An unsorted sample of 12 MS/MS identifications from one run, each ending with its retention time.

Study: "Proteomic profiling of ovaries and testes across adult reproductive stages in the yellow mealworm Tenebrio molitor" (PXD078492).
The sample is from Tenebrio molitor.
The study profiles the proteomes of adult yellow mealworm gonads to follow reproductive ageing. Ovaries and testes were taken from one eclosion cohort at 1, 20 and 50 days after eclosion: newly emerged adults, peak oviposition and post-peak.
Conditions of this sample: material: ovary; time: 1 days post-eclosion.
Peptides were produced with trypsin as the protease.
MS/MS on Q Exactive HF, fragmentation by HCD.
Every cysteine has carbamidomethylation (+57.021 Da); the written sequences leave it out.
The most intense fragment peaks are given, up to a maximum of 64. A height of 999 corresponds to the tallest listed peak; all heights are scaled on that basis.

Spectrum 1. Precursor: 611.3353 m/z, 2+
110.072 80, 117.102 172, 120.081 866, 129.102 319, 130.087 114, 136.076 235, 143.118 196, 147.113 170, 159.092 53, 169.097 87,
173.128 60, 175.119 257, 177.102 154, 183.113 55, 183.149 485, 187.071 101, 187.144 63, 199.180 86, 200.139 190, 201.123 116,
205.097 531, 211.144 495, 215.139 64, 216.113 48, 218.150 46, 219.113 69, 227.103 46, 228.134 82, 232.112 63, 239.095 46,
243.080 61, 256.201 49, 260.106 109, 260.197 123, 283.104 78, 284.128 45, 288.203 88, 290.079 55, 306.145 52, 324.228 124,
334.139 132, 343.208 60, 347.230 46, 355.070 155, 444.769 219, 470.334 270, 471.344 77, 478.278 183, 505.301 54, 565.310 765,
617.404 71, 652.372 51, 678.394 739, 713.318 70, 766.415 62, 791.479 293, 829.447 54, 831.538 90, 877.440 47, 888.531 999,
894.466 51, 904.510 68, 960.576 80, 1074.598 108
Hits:
  FGEPLISGFVR, 0.99
Annotation: [(120.081, "imm(F)"), (173.128, "int IS-CO"), (175.119, "y1"), (177.102, "a2"), (183.113, "int IS-H2O"), (183.149, "int PL-CO"), (187.071, "int GE"), (201.123, "int IS"), (205.097, "b2"), (211.144, "int PL"), (227.103, "int EP"), (306.145, "a3"), (324.228, "int PLI"), (334.139, "b3"), (444.769, "y8++"), (478.278, "y4"), (565.310, "y5"), (678.394, "y6"), (791.479, "y7"), (888.531, "y8"), (1074.598, "y10")]
Probably co-isolated: VCETLFPILK, 2+, precursor 610.34. Ions: y1 147.113, b2 260.106, y2 260.197, y4 470.334, y5 617.404, y7 831.538, y8 960.576
RT: 101.9 min

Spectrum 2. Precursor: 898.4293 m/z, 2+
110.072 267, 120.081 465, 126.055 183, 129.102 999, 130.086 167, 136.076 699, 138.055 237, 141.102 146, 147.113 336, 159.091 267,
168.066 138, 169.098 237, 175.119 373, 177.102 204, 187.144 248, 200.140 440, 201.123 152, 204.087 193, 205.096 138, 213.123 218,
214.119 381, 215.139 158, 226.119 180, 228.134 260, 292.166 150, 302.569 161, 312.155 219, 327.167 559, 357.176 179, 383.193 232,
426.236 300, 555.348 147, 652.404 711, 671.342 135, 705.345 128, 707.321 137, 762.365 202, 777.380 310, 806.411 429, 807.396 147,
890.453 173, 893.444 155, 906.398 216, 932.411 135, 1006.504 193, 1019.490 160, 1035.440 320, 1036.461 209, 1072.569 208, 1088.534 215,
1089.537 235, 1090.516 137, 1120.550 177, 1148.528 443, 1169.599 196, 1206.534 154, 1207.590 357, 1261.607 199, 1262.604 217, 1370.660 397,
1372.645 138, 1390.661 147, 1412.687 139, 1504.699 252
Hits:
  YKNELLEEAEECLR, 0.99
Annotation: [(136.076, "imm(Y)"), (175.119, "y1"), (292.166, "b2"), (890.453, "b7"), (906.398, "y7"), (1019.490, "b8"), (1035.440, "y8"), (1148.528, "y9"), (1261.607, "y10"), (1262.604, "y10 13C"), (1372.645, "y11-H2O"), (1390.661, "y11"), (1504.699, "y12")]
RT: 95.0 min

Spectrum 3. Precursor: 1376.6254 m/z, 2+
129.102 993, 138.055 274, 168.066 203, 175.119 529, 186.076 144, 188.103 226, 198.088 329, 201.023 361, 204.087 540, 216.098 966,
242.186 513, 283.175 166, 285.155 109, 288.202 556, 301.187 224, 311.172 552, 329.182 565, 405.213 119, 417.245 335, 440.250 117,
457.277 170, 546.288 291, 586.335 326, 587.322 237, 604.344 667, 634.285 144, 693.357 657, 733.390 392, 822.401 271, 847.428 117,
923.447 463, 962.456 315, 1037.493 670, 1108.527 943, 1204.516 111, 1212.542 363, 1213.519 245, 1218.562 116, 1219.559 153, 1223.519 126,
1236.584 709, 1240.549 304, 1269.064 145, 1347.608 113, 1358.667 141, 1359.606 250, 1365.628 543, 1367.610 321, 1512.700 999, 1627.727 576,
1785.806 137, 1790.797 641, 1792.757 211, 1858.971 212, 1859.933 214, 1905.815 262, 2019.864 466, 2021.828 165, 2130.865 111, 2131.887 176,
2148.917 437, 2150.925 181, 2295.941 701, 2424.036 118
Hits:
  NTLKFENDYDFEQANTEFEELR, 0.99
Annotation: [(175.119, "y1"), (188.103, "a2"), (198.088, "b2-H2O"), (216.098, "b2"), (242.186, "int LK"), (288.202, "y2"), (301.187, "a3"), (311.172, "b3-H2O"), (329.182, "b3"), (405.213, "int KFE"), (417.245, "y3"), (440.250, "b4-NH3"), (457.277, "b4"), (546.288, "y4"), (586.335, "b5-H2O"), (587.322, "b5-NH3"), (604.344, "b5"), (693.357, "y5"), (733.390, "b6"), (822.401, "y6"), (847.428, "b7"), (923.447, "y7"), (962.456, "b8"), (1037.493, "y8"), (1108.527, "y9"), (1212.542, "y19++"), (1218.562, "y10-H2O"), (1219.559, "y10-NH3"), (1223.519, "b10-NH3"), (1236.584, "y10"), (1240.549, "b10"), (1269.064, "y20++"), (1347.608, "y11-H2O"), (1365.628, "y11"), (1367.610, "parent-H2O++"), (1512.700, "y12"), (1627.727, "y13"), (1790.797, "y14"), (1905.815, "y15"), (2019.864, "y16"), (2130.865, "y17-H2O"), (2131.887, "y17-NH3"), (2148.917, "y17")]
RT: 104.6 min

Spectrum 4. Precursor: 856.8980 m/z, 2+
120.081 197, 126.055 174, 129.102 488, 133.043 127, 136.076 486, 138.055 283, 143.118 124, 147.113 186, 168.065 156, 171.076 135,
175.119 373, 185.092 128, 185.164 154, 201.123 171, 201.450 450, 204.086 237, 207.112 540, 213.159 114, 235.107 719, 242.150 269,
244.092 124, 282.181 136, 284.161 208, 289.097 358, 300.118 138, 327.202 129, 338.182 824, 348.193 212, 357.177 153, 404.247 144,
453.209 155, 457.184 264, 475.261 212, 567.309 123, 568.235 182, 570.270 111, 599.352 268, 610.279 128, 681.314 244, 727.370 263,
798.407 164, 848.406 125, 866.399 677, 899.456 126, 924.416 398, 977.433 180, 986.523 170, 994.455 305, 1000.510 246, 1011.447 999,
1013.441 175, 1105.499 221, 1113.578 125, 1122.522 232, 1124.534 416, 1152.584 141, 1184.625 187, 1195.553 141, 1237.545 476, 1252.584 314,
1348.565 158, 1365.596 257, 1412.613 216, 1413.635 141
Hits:
  SFIQDQQGQLDDYR, 0.99
Annotation: [(120.081, "imm(F)"), (136.076, "imm(Y)"), (175.119, "y1"), (207.112, "a2"), (235.107, "b2"), (242.150, "int IQ"), (244.092, "int QD"), (338.182, "y2"), (348.193, "b3"), (357.177, "int IQD"), (453.209, "y3"), (568.235, "y4"), (681.314, "y5"), (866.399, "y7"), (977.433, "y8-NH3"), (994.455, "y8"), (1105.499, "y9-NH3"), (1122.522, "y9"), (1237.545, "y10"), (1348.565, "y11-NH3"), (1365.596, "y11")]
RT: 74.7 min

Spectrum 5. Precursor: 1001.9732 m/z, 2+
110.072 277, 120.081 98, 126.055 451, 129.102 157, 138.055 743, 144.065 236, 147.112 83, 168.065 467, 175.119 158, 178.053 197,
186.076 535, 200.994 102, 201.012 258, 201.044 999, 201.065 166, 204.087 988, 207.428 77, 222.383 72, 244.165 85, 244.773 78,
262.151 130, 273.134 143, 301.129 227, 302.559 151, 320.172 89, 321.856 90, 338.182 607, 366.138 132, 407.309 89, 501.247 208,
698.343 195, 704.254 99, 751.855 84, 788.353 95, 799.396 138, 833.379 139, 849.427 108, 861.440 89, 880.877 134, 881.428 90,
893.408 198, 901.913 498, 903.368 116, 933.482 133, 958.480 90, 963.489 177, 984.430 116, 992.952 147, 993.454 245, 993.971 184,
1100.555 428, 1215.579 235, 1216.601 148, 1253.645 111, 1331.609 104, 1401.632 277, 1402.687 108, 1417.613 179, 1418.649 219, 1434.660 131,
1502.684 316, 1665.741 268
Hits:
  TVHYTADDHNGFNAVVSR, 0.99
Annotation: [(110.072, "imm(H)"), (120.081, "imm(F)"), (175.119, "y1"), (262.151, "y2"), (320.172, "b3-H2O"), (338.182, "b3"), (501.247, "b4"), (751.855, "y14++"), (788.353, "b7"), (833.379, "y15++"), (893.408, "y16-NH3++"), (901.913, "y16++"), (903.368, "b8"), (963.489, "y9"), (992.952, "parent-H2O++"), (993.454, "parent-NH3++"), (1100.555, "y10"), (1215.579, "y11"), (1401.632, "y13"), (1502.684, "y14"), (1665.741, "y15")]
RT: 50.6 min

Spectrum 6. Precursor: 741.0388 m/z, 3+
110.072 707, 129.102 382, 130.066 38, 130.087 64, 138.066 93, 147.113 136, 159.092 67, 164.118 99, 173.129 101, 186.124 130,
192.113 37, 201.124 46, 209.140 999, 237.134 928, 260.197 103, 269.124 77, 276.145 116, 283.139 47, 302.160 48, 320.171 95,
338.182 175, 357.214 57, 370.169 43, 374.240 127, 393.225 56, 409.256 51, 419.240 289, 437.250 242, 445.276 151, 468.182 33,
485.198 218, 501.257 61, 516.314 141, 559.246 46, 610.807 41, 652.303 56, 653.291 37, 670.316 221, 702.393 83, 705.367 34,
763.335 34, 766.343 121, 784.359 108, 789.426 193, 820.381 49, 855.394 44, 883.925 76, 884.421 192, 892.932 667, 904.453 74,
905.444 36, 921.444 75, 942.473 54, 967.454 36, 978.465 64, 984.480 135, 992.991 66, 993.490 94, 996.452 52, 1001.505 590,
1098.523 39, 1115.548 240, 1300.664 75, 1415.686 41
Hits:
  HVTVPGNTDGKNPDSWAANLK, 0.99
Annotation: [(110.072, "imm(H)"), (129.102, "y1-H2O"), (130.087, "y1-NH3"), (147.113, "y1"), (159.092, "imm(W)"), (173.129, "int VT-CO"), (186.124, "int GK"), (201.124, "int VT"), (209.140, "a2"), (237.134, "b2"), (260.197, "y2"), (269.124, "int PGN"), (320.171, "b3-H2O"), (338.182, "b3"), (357.214, "y3-NH3"), (374.240, "y3"), (409.256, "a4"), (419.240, "b4-H2O"), (437.250, "b4"), (445.276, "y4"), (485.198, "int PGNTD"), (501.257, "y9++"), (516.314, "y5"), (610.807, "b12++"), (702.393, "y6"), (705.367, "b7"), (789.426, "y7"), (883.925, "y17-H2O++"), (884.421, "y17-NH3++"), (892.932, "y17++"), (904.453, "y8"), (921.444, "b9"), (942.473, "y18++"), (978.465, "b10"), (984.480, "y9-NH3"), (992.991, "y19++"), (993.490, "y19++ 13C"), (1001.505, "y9"), (1098.523, "y10-NH3"), (1115.548, "y10"), (1300.664, "y12"), (1415.686, "y13")]
RT: 64.0 min

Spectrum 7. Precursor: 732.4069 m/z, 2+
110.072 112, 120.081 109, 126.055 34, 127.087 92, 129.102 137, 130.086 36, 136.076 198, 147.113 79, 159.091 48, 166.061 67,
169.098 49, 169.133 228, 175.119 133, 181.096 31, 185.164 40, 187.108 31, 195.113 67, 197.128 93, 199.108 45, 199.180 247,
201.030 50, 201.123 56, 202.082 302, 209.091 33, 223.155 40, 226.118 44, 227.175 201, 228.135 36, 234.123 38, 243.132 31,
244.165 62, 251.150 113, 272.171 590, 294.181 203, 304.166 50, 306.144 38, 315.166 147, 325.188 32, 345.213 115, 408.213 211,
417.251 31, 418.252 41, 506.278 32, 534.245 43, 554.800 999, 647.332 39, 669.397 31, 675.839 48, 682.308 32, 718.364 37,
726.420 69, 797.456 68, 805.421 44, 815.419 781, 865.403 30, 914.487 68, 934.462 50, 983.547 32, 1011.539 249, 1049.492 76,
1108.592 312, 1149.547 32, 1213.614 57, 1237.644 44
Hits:
  ILEPPVPALCAQR, 0.99
Annotation: [(169.098, "int PA"), (169.133, "int PV-CO"), (175.119, "y1"), (195.113, "int PP"), (197.128, "int PV"), (199.180, "a2"), (227.175, "b2"), (243.132, "int LE"), (294.181, "int PPV"), (408.213, "y7++"), (506.278, "y9++"), (534.245, "y4"), (554.800, "y10++"), (647.332, "y5"), (718.364, "y6"), (815.419, "y7"), (914.487, "y8"), (1011.539, "y9"), (1108.592, "y10"), (1237.644, "y11")]
RT: 90.7 min

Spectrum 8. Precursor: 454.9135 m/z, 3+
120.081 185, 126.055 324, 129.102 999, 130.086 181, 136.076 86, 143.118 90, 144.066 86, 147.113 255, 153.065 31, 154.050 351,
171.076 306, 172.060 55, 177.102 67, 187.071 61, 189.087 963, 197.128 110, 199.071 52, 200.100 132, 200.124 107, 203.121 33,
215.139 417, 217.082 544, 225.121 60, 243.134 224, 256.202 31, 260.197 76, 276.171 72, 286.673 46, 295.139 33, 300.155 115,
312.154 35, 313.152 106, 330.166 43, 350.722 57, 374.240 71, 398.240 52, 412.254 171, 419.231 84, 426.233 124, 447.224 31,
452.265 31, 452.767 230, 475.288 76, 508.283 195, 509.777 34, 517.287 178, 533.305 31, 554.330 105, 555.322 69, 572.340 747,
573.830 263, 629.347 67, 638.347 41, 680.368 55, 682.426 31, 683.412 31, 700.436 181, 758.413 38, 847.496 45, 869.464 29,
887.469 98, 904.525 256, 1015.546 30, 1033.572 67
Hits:
  SELEGFKPTNLK, 0.99
Annotation: [(120.081, "imm(F)"), (129.102, "y1-H2O"), (130.086, "y1-NH3"), (147.113, "y1"), (187.071, "int EG"), (189.087, "a2"), (199.071, "b2-H2O"), (215.139, "int EL-CO"), (217.082, "b2"), (225.121, "int EL-H2O"), (243.134, "int EL"), (260.197, "y2"), (276.171, "int FK"), (286.673, "y5++"), (295.139, "int PTN-H2O"), (300.155, "int LEG"), (312.154, "b3-H2O"), (313.152, "int PTN"), (330.166, "b3"), (350.722, "y6++"), (374.240, "y3"), (426.233, "int PTNL"), (447.224, "int LEGF"), (452.767, "y8++"), (475.288, "y4"), (508.283, "y9-H2O++"), (517.287, "y9++"), (554.330, "y5-H2O"), (572.340, "y5"), (573.830, "y10++"), (629.347, "y11-H2O++"), (638.347, "y11++"), (682.426, "y6-H2O"), (683.412, "y6-NH3"), (700.436, "y6"), (847.496, "y7"), (904.525, "y8"), (1033.572, "y9")]
RT: 53.3 min

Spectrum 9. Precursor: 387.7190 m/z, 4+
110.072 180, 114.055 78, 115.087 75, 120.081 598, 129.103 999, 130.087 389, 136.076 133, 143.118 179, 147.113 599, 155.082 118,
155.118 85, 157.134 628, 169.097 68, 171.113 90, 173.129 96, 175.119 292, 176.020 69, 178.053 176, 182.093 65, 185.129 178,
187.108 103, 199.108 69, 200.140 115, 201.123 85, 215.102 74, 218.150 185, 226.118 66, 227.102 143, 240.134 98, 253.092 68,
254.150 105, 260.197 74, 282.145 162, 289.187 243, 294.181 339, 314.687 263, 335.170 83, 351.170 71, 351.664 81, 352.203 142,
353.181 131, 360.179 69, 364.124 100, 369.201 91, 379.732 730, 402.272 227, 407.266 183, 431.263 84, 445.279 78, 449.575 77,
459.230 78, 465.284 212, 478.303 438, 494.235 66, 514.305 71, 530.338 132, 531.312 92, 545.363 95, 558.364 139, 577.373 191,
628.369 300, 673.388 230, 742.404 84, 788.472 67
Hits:
  ALQDHLKNPEIAAK, 0.99
Annotation: [(110.072, "imm(H)"), (129.103, "y1-H2O"), (130.087, "y1-NH3"), (147.113, "y1"), (157.134, "a2"), (185.129, "b2"), (200.140, "y2-H2O"), (201.123, "y2-NH3"), (218.150, "y2"), (289.187, "y3"), (314.687, "y6++"), (402.272, "y4"), (494.235, "int LQDH"), (531.312, "y5"), (628.369, "y6"), (742.404, "y7")]
RT: 41.8 min

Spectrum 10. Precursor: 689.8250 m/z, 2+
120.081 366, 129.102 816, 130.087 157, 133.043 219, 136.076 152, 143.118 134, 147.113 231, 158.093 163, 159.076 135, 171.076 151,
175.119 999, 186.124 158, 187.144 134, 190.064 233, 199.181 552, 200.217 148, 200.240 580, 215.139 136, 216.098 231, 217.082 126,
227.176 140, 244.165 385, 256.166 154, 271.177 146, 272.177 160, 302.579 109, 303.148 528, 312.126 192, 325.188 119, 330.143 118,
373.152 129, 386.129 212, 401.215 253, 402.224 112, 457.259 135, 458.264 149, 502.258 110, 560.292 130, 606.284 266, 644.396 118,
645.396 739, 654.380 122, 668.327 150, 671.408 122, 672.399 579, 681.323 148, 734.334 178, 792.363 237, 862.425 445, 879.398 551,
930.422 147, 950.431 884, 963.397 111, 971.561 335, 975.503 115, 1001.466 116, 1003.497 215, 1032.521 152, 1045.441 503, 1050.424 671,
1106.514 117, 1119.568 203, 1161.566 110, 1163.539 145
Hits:
  TGGGGVASWSETNR, 0.90
Annotation: [(158.093, "y1-NH3"), (159.076, "b2"), (175.119, "y1"), (216.098, "b3"), (330.143, "b5"), (606.284, "y5"), (792.363, "y6"), (879.398, "y7"), (950.431, "y8"), (1106.514, "y10"), (1163.539, "y11")]
RT: 38.6 min

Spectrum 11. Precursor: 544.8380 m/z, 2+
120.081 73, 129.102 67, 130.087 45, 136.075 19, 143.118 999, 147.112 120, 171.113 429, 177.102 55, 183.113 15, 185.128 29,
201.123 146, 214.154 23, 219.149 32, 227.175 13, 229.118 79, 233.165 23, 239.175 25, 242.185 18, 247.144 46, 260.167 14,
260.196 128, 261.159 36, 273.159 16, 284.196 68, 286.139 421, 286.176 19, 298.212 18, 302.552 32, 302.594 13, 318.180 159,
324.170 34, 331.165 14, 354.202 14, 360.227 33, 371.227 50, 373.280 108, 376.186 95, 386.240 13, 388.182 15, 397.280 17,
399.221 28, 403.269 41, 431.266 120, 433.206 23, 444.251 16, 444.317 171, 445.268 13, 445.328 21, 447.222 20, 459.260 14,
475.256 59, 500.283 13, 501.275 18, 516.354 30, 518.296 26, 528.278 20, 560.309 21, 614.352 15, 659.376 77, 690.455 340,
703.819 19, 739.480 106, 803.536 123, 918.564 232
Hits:
  GLDLFVALLK, 0.99
Annotation: [(120.081, "imm(F)"), (129.102, "y1-H2O"), (130.087, "y1-NH3"), (143.118, "a2"), (147.112, "y1"), (171.113, "b2"), (185.128, "int AL"), (201.123, "int LD-CO"), (219.149, "int FV-CO"), (227.175, "int LL"), (229.118, "int LD"), (233.165, "int LF-CO"), (242.185, "y2-H2O"), (247.144, "int FV"), (260.196, "y2"), (261.159, "int LF"), (284.196, "int VAL"), (286.139, "b3"), (298.212, "int ALL"), (318.180, "int FVA"), (360.227, "int LFV"), (371.227, "a4"), (373.280, "y3"), (376.186, "int DLF"), (397.280, "int VALL"), (399.221, "b4"), (431.266, "int LFVA"), (444.317, "y4"), (475.256, "int DLFV"), (528.278, "b5-H2O"), (690.455, "y6"), (803.536, "y7"), (918.564, "y8")]
RT: 116.5 min

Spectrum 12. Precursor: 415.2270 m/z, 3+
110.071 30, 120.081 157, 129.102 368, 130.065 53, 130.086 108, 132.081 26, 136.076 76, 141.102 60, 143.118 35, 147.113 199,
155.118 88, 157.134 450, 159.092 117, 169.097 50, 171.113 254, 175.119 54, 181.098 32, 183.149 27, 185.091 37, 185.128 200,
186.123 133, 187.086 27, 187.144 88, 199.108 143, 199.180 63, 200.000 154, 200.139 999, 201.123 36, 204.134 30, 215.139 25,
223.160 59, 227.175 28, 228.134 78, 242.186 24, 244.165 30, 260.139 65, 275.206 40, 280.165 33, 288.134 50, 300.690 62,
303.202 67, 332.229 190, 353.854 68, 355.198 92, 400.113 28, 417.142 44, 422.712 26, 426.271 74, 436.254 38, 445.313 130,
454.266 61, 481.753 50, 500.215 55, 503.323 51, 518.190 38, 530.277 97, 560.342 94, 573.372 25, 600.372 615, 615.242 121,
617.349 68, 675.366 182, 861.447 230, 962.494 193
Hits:
  LAPTWDDLGKK, 0.99
Annotation: [(129.102, "y1-H2O"), (130.086, "y1-NH3"), (147.113, "y1"), (157.134, "a2"), (159.092, "imm(W)"), (185.128, "b2"), (223.160, "y4++"), (275.206, "y2"), (332.229, "y3"), (353.854, "y9+++"), (417.142, "int WDD"), (422.712, "y7-NH3++"), (445.313, "y4"), (481.753, "y8++"), (500.215, "int PTWD"), (518.190, "int TWDD"), (530.277, "y9++"), (560.342, "y5"), (615.242, "int PTWDD"), (675.366, "y6"), (861.447, "y7"), (962.494, "y8")]
RT: 54.5 min